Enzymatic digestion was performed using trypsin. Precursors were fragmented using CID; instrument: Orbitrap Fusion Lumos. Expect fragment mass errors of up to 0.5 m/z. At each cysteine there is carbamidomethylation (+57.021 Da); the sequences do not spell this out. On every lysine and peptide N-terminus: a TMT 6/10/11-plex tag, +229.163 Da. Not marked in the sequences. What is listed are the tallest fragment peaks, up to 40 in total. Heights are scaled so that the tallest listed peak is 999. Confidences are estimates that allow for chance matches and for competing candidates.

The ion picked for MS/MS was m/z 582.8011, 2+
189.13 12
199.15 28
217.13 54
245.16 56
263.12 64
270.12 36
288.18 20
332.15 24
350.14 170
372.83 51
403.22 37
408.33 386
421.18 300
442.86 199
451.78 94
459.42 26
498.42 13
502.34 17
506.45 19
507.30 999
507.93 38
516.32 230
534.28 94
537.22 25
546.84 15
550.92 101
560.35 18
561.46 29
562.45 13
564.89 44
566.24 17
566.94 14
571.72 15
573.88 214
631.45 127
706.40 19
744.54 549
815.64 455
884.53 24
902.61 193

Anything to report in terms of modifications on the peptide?
Nope.

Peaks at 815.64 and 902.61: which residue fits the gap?
Between the peaks lies a gap of 86.97, matching serine (S), for which the residue mass is 87.03.

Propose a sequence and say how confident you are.
TQTAIASED (very high, 99%)

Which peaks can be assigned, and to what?
263.12 is y2, 350.14 is y3, 421.18 is y4, 534.28 is y5, 459.42 is b2, 631.45 is b4, 744.54 is b5, 815.64 is b6, 902.61 is b7, 245.16 is y2-H2O, 332.15 is y3-H2O, 403.22 is y4-H2O, 516.32 is y5-H2O, 884.53 is b7-H2O, 573.88 is precursor-H2O++

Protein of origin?
Spectrin beta chain, non-erythrocytic 1 (SPTBN1, Q01082), residues 1081 to 1089.

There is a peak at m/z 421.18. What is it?
m/z 421.18 = y4; the last 4 residues (ASED), charge 1+.

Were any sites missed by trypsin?
It has none.